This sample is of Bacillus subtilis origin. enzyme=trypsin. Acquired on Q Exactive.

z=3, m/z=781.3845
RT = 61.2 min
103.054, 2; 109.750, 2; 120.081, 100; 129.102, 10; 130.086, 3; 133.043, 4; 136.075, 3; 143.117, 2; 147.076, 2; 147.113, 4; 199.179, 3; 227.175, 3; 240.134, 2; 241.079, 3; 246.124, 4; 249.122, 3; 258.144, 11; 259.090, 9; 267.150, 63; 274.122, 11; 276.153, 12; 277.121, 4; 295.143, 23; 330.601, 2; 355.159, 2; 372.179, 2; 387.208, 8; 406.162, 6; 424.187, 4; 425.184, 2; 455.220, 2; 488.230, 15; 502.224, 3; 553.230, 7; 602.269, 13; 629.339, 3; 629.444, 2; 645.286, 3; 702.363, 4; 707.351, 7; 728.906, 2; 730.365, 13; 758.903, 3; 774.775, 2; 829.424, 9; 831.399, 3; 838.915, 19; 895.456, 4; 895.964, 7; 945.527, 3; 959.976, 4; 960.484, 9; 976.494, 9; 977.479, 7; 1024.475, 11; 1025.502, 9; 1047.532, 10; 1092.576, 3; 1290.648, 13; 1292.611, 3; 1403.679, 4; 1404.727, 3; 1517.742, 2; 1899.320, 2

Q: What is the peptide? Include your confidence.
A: FFEEIC(cam)LLDQAFVKNPDEK
P(correct): 0.99
Could also be: n/a

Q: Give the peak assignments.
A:
| m/z | ion |
|---|---|
| 120.081 | Imm-F |
| 129.102 | y(1)-H2O |
| 130.086 | y(1)-NH3 |
| 133.043 | Imm-C(cam) |
| 147.113 | y(1) |
| 199.179 | internal LL-CO |
| 227.175 | internal LL |
| 241.079 | internal EE-H2O |
| 246.124 | internal IC(cam)-CO |
| 258.144 | y(2)-H2O |
| 259.090 | internal EE |
| 267.150 | a(2) |
| 274.122 | internal IC(cam) |
| 276.153 | y(2) |
| 295.143 | b(2) |
| 406.162 | internal FEE |
| 424.187 | b(3) |
| 455.220 | internal KNPD |
| 488.230 | y(4) |
| 553.230 | b(4) |
| 602.269 | y(5) |
| 702.363 | y(12) 2+ |
| 730.365 | y(6) |
| 758.903 | y(13) 2+ |
| 829.424 | y(7) |
| 838.915 | y(14) 2+ |
| 895.456 | y(15) 2+ |
| 895.964 | y(15) 2+ M+1 |
| 959.976 | y(16) 2+ |
| 960.484 | y(16) 2+ M+1 |
| 976.494 | y(8) |
| 1025.502 | b(17)-NH3 2+ |
| 1047.532 | y(9) |
| 1290.648 | y(11) |

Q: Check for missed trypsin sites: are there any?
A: Missed after K14; count 1.